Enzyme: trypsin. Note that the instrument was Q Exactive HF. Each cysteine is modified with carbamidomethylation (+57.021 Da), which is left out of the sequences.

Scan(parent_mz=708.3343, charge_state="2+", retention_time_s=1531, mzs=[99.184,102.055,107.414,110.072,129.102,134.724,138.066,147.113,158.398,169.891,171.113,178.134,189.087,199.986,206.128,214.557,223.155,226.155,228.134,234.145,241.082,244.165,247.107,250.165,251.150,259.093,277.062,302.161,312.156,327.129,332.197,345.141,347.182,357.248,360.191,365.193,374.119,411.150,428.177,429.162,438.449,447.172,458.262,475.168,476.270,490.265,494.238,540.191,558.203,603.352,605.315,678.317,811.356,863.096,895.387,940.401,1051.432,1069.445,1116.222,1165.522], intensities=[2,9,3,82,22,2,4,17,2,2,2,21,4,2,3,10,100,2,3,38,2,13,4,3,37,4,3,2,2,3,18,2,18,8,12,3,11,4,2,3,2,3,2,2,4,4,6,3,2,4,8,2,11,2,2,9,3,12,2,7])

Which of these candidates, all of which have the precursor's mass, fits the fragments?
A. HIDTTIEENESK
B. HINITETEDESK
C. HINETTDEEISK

HINETTDEEISK, listed as C.

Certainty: 99%
Ion assignments: 102.055 = imm. E, 110.072 = imm. H, 129.102 = y(1)-H2O, 147.113 = y(1), 223.155 = a(2), 228.134 = IN internal, 234.145 = y(2), 241.082 = EE-H2O internal, 251.150 = b(2), 259.093 = EE internal, 327.129 = NET-H2O internal, 345.141 = NET internal, 347.182 = b(3)-H2O, 365.193 = b(3), 374.119 = DEE internal, 447.172 = ETTD internal, 458.262 = y(4)-H2O, 475.168 = TDEE internal, 476.270 = y(4), 494.238 = b(4), 605.315 = y(5), 678.317 = b(6)-H2O, 811.356 = b(7), 940.401 = b(8), 1051.432 = b(9)-H2O, 1069.445 = b(9), 1165.522 = y(10)